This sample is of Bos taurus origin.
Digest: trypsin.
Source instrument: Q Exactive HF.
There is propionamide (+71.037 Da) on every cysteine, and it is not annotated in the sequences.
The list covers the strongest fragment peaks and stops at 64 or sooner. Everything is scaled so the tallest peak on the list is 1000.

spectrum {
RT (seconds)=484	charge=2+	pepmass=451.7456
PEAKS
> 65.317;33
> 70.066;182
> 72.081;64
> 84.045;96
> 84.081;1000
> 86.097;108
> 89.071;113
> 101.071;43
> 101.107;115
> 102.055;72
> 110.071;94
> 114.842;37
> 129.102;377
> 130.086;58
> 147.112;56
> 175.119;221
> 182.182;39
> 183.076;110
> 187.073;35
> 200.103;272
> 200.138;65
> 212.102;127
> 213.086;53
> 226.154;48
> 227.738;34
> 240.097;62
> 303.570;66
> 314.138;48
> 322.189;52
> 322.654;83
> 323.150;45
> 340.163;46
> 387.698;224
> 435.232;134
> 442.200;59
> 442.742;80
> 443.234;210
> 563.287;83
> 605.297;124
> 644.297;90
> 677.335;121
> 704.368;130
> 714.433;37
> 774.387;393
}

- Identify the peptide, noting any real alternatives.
  KPNQPYR
Assignment confidence: 0.99

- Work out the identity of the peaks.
  70.066 -> P immonium | 84.045 -> Q-NH3 immonium | 84.081 -> K-NH3 immonium | 101.071 -> Q immonium | 101.107 -> a1 | 175.119 -> y1 | 226.154 -> b2 | 322.189 -> b3-H2O | 340.163 -> int PNQ | 387.698 -> y6(2+) | 435.232 -> y3 | 442.742 -> parent-H2O(2+) | 443.234 -> parent-NH3(2+) | 563.287 -> y4 | 677.335 -> y5 | 774.387 -> y6

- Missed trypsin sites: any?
  Missed sites: 0.